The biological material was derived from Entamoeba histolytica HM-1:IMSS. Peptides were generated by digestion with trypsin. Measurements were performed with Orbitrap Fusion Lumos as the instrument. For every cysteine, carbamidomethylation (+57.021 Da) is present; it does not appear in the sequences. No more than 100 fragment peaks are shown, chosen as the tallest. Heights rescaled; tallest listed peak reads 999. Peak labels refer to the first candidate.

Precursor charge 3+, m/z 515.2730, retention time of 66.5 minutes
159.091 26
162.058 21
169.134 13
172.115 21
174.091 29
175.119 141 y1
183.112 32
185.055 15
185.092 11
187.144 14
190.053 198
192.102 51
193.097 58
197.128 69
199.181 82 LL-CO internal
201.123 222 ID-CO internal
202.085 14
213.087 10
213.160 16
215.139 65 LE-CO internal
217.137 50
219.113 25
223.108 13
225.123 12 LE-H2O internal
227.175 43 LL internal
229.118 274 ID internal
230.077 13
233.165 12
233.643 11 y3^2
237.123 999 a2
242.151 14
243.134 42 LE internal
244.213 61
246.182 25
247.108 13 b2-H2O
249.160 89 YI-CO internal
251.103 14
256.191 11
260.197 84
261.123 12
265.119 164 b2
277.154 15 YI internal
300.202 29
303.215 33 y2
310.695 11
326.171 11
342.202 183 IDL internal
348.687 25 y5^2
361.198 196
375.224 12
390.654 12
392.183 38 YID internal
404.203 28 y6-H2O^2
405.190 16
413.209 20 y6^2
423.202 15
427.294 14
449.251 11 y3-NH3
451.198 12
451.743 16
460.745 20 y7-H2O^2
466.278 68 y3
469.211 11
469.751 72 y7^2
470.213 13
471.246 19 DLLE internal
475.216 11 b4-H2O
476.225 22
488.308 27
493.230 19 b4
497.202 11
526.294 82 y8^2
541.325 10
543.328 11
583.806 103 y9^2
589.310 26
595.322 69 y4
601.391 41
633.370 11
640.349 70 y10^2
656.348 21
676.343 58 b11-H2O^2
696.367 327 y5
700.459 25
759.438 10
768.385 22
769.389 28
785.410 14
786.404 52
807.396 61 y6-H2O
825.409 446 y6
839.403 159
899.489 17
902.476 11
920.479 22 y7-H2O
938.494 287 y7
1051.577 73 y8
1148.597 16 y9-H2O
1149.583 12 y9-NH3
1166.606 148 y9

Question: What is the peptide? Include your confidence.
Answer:
- TYIDLLETEYKR | 99%

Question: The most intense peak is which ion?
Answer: m/z 237.123 is identified as a2, representing the first 2 residues (TY), charge 1+, minus CO.

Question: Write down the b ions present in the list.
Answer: b2 and b4.

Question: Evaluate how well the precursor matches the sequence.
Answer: Error +2.7 ppm vs. calculated m/z 515.2716.